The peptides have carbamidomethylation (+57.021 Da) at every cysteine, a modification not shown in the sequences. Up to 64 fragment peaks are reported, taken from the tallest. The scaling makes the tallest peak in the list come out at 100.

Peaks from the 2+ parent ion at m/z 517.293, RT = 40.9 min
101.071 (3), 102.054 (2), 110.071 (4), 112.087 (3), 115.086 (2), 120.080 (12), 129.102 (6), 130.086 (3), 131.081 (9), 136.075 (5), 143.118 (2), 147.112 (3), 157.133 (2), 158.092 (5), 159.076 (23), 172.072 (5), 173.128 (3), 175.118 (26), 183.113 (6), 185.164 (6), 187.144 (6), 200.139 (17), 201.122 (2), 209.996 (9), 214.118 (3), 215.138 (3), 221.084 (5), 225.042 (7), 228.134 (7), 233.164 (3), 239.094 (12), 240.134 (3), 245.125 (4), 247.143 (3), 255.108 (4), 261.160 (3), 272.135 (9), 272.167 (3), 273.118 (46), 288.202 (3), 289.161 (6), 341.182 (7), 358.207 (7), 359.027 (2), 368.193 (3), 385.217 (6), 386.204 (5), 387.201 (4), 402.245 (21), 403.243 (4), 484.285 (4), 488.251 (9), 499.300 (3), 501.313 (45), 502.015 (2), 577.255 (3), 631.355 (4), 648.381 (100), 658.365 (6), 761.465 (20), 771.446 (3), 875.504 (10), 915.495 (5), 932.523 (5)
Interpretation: TGNIFVLNR
Match probability: 0.99
Other contenders: -
Modifications: none; Elemental formula: C46H76N14O13; Calculated monoisotopic mass: 1032.5716 Da; Intensity explained: 74%; Bonds covered: 8 of 8; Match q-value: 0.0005; Observed mass: 1032.571 Da
What each peak is:
Imm-R-NH3	112.087
Imm-F	120.080
a2	131.081
y1-NH3	158.092
b2	159.076
internal-GN	172.072
y1	175.118
internal-NI-CO	200.139
internal-NI	228.134
internal-IF-CO	233.164
a3	245.125
internal-FV	247.143
b3-H2O	255.108
internal-IF	261.160
y2-NH3	272.135
b3	273.118
y2	289.161
a4	358.207
b4-H2O	368.193
y3-NH3	385.217
b4	386.204
y3	402.245
y4-NH3	484.285
y4	501.313
y5-NH3	631.355
y5	648.381
y6	761.465
y7	875.504
y8-NH3	915.495
y8	932.523

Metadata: Enzymatic digestion was performed using trypsin. Instrument for these spectra: Q Exactive HF-X.